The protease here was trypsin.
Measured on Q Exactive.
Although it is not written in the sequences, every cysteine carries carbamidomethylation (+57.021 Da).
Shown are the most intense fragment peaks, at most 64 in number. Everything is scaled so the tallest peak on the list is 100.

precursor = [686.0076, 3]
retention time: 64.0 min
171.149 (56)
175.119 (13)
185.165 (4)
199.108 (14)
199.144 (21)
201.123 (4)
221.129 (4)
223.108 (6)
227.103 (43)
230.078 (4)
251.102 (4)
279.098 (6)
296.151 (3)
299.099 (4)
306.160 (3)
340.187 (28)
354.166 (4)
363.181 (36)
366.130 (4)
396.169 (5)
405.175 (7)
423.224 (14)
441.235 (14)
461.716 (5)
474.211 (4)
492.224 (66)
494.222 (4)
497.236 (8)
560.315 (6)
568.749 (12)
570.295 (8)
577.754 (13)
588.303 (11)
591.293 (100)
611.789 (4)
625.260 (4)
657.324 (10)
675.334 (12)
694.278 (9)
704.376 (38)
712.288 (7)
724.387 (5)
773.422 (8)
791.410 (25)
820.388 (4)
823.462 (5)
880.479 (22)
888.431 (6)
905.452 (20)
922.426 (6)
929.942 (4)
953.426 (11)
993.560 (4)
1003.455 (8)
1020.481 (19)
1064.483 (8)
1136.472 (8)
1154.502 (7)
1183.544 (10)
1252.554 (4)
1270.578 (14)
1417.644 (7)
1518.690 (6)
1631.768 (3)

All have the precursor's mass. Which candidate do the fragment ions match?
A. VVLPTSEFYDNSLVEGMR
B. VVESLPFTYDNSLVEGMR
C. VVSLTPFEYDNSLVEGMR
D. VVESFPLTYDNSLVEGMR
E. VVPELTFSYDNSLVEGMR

(E)

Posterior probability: 99%
What each peak is:
171.15	a2
175.12	y1
199.11	internal PE-CO
199.14	b2
201.12	internal SL
223.11	internal SY-CO
227.10	internal PE
230.08	internal DN
251.10	internal SY
279.10	internal YD
296.15	y5(2+)
306.16	y2
340.19	internal PEL
363.18	y3
366.13	internal SYD
441.24	internal PELT
474.21	y4-H2O
492.22	y4
588.30	internal PELTF
591.29	y5
675.33	internal PELTFS
704.38	y6
791.41	y7
888.43	y8-NH3
905.45	y8
1003.46	y9-NH3
1020.48	y9
1183.54	y10
1252.55	y11-H2O
1270.58	y11
1417.64	y12
1518.69	y13
1631.77	y14